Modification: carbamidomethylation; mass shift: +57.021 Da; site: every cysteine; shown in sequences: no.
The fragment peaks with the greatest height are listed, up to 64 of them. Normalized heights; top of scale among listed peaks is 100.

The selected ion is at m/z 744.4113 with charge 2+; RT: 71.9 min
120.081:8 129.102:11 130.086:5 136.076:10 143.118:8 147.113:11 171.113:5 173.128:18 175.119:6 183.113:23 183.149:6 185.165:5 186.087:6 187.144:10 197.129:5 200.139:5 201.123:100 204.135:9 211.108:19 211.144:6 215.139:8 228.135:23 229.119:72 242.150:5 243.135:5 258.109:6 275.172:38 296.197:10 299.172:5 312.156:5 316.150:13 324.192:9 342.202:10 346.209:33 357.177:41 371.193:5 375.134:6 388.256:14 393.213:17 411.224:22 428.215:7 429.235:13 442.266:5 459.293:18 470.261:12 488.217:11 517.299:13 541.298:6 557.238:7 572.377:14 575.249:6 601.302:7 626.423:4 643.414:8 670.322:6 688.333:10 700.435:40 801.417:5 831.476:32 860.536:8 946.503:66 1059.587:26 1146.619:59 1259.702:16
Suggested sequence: EVISLDMGALIAGAK
Chance of being right: 99%
Mods: none; Molecular formula: C65H114N16O21S; Error: +1.0 ppm; Intensity explained: 64%; Backbone bonds with an ion: 12 of 14; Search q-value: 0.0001; Organism: Dehalobacter restrictus; Order not shown by the fragments: E1-V2, G13-A14
Ion assignments: 129.102 -> y1-H2O, 130.086 -> y1-NH3, 147.113 -> y1, 200.139 -> y2-H2O, 201.123 -> a2, 211.108 -> b2-H2O, 229.119 -> b2, 242.150 -> GAL internal, 275.172 -> y3, 316.150 -> SLD internal, 324.192 -> b3-H2O, 342.202 -> b3, 346.209 -> y4, 375.134 -> DMGA internal, 411.224 -> b4-H2O, 429.235 -> b4, 442.266 -> y5-NH3, 459.293 -> y5, 572.377 -> y6, 643.414 -> y7, 700.435 -> y8, 831.476 -> y9, 946.503 -> y10, 1059.587 -> y11, 1146.619 -> y12, 1259.702 -> y13

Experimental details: The sample originates from Dehalobacter restrictus. The sample was digested using trypsin. Spectra were recorded on Orbitrap Exploris 480 using HCD fragmentation.